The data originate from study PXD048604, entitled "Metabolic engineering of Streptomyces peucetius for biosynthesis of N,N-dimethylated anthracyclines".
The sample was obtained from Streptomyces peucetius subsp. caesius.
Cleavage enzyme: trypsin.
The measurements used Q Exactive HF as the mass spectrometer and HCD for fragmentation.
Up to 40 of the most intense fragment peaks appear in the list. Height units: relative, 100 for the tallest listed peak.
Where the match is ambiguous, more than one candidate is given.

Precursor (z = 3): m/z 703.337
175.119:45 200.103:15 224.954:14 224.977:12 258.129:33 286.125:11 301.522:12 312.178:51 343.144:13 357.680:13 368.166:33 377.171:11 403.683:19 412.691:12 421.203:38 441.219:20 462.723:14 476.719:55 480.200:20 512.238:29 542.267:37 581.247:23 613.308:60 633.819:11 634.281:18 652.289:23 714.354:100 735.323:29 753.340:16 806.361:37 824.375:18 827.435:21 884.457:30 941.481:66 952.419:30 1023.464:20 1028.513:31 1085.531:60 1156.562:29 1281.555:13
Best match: [+57.0215]-PMGHTATAQAGSGGLTATEHR (75%)
Neutral mass: 2106.989 Da
Fragment annotation: 175.119: y1; 200.103: int AQ; 258.129: a2; 286.125: b2; 312.178: y2; 343.144: b3; 357.680: y6++; 368.166: b7-H2O++; 377.171: b7++; 403.683: b8-H2O++; 412.691: b8++; 441.219: y3; 462.723: y9-NH3++; 476.719: b9++; 480.200: b4; 512.238: b10++; 542.267: y4; 581.247: b5; 613.308: y5; 633.819: y13-H2O++; 634.281: b6-H2O; 652.289: b6; 714.354: y6; 735.323: b7-H2O; 753.340: b7; 806.361: b8-H2O; 824.375: b8; 827.435: y7; 884.457: y8; 941.481: y9; 952.419: b9; 1023.464: b10; 1028.513: y10; 1085.531: y11; 1156.562: y12; 1281.555: b14